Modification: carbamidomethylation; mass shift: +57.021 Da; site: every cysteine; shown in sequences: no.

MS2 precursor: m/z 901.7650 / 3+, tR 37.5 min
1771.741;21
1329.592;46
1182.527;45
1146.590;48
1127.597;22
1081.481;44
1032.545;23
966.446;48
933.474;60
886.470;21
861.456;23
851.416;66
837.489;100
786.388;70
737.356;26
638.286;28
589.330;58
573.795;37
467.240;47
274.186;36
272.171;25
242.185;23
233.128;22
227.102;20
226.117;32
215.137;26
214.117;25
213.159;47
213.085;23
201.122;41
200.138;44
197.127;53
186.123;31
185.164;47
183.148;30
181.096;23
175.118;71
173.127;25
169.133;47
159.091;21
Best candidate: VPVVGGHSEAVNVEFTN[+0.9840]DFDVSEVR
Posterior probability: 0.99
Molecular formula: C118H179N31O42 | Matched intensity: 51% | Bonds covered: 12 of 24 | Protein match: Aspartate-semialdehyde dehydrogenase (asd, A5FKA9) | Position in protein: 228-252
Annotated peaks: 169.133 [a2] | 175.118 [y1] | 186.123 [int VN-CO] | 197.127 [b2] | 214.117 [int VN] | 274.186 [y2] | 467.240 [b10^2] | 573.795 [b12^2] | 589.330 [y5] | 851.416 [y7] | 933.474 [b10] | 966.446 [y8] | 1032.545 [b11] | 1081.481 [y9] | 1146.590 [b12] | 1182.527 [y10] | 1329.592 [y11]

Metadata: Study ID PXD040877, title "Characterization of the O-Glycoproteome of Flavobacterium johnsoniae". Sampled organism(s): Flavobacterium johnsoniae UW101. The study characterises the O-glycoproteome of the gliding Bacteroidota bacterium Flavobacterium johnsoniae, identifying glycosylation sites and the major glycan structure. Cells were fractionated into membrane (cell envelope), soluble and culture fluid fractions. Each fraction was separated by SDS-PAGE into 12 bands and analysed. Recorded for this sample: strain: UW101; material: soluble fraction; extract: SDS-PAGE gel bands, trypsin digest. Peptides were produced with trypsin as the protease. Instrument: Orbitrap Fusion Lumos.